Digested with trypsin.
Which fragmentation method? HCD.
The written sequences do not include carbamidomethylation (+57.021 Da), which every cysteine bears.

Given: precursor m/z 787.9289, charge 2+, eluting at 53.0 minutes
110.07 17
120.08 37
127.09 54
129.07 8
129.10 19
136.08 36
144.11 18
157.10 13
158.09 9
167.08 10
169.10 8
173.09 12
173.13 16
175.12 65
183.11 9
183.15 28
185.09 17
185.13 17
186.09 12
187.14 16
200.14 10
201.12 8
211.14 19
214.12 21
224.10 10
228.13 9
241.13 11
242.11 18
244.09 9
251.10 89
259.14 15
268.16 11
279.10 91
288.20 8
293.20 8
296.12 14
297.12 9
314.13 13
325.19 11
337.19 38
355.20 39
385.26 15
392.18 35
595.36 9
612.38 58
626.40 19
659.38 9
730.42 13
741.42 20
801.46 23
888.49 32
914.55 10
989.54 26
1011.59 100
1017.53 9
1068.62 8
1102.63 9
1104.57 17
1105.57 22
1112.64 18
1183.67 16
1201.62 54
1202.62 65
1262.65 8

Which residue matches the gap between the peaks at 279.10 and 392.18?
The spacing comes out at 113.08. That corresponds to leucine or isoleucine (L/I), residue mass 113.08.

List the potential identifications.
  DYLATPIAANVSLAR (secure, 99%)

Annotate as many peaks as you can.
136.08 (imm. Y) | 158.09 (y1-NH3+) | 175.12 (y1+) | 251.10 (a2+) | 279.10 (b2+) | 392.18 (b3+) | 659.38 (y6+) | 730.42 (y7+) | 801.46 (y8+) | 914.55 (y9+) | 1011.59 (y10+) | 1112.64 (y11+) | 1183.67 (y12+)
Likely co-fragmented peptide: AGGECLTFDQLPLR, charge 2, m/z 788.89; its peaks: 129.07 (b2+) | 186.09 (b3+) | 288.20 (y2+) | 626.40 (y5+) | 741.42 (y6+) | 888.49 (y7+) | 989.54 (y8+) | 1102.63 (y9+) | 1262.65 (y10+)